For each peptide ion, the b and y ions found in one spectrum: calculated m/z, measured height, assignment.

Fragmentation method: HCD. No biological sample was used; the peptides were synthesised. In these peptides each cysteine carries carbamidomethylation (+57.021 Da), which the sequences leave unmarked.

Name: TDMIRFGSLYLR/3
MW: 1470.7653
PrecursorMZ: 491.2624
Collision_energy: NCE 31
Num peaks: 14
175.12 60 y1
217.08 150 b2
288.20 30 y2
348.12 10 b3
451.27 90 y3
506.29 110 y8++
562.83 310 y9++
564.35 30 y4
628.35 999 y10++
651.38 20 y5
685.87 539 y11++
708.40 30 y6
855.47 30 y7
908.43 10 b8

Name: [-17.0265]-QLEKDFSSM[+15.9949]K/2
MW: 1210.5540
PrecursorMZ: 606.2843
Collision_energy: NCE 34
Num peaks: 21
147.11 619 y1
225.12 200 b2
294.15 300 y2
354.17 90 b3
372.68 10 b6++
381.18 270 y3
416.20 20 b7++
429.70 380 y7++
468.21 340 y4
482.26 70 b4
494.23 120 y8++
550.77 30 y9++
597.29 999 b5
615.28 340 y5
730.31 460 y6
744.36 210 b6
831.39 80 b7
858.40 120 y7
918.42 70 b8
987.45 40 y8
1065.46 30 b9

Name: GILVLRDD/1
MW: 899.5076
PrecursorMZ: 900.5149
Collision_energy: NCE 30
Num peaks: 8
171.11 130 b2
284.20 999 b3
383.27 629 b4
405.17 220 y3
496.35 120 b5
617.33 120 y5
652.45 470 b6
767.48 989 b7

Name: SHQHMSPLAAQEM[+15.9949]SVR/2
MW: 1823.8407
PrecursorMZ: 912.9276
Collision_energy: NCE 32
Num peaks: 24
175.12 140 y1
225.10 999 b2
353.16 799 b3
361.22 70 y3
490.22 509 b4
508.25 80 y4
621.26 470 b5
637.30 40 y5
708.29 340 b6
736.85 200 y13++
765.36 110 y6
800.88 140 y14++
836.39 140 y7
869.41 120 y15++
907.43 140 y8
918.43 60 b8
989.46 100 b9
1060.50 70 b10
1117.57 679 y10
1188.56 60 b11
1204.60 599 y11
1317.60 40 b12
1335.64 509 y12
1472.70 330 y13

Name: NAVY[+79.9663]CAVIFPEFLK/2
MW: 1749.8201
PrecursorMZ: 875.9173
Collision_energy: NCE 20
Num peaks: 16
147.11 40 y1
186.09 70 b2
285.16 300 b3
528.19 230 b4
633.36 639 y5
759.25 180 b6
780.43 999 y6
783.38 200 y12++
858.32 360 b7
893.51 400 y7
971.41 490 b8
992.58 200 y8
1063.62 200 y9
1118.47 220 b9
1223.65 90 y10
1466.68 320 y11